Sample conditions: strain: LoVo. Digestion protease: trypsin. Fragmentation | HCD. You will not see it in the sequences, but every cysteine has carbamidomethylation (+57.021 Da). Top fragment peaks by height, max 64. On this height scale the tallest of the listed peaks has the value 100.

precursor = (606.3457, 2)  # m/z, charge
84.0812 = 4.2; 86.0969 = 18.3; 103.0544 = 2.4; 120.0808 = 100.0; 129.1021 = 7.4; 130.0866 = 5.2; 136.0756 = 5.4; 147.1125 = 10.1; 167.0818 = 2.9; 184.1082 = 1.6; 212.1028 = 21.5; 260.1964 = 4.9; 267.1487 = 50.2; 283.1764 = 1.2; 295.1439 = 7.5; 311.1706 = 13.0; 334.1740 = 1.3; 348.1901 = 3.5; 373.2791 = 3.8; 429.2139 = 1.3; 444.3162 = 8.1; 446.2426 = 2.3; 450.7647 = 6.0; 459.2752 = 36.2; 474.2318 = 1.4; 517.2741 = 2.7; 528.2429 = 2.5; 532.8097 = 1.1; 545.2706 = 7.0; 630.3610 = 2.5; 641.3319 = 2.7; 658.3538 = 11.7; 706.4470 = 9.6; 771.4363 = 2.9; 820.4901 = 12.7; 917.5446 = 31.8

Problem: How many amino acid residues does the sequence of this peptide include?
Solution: The peptide is 10 residues long.

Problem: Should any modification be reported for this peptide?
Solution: No, there is none to report.

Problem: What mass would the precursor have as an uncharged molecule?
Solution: Computed: 1210.677 Da. Method: (m/z − 1.00728) × 2.

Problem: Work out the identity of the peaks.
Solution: 120.0808 is F immonium; 267.1487 is a2; 459.2752 is y8(2+); 917.5446 is y8; 212.1028 is int. PN; 86.0969 is L/I immonium; 311.1706 is int. PNV; 820.4901 is y7; 658.3538 is int. PNVYAL; 147.1125 is y1; 706.4470 is y6; 444.3162 is y4; 295.1439 is b2; 129.1021 is y1-18; 545.2706 is int. PNVYA; 450.7647 is y8-17(2+); 136.0756 is Y immonium; 130.0866 is y1-17; 260.1964 is y2; 84.0812 is K-17 immonium; 373.2791 is y3; 348.1901 is int. YAL; 184.1082 is int. PN-28; 474.2318 is int. PNVY; 334.1740 is int. VYA; 532.8097 is y9(2+)

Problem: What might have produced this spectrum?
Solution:
1. FFPNVYALLK: firm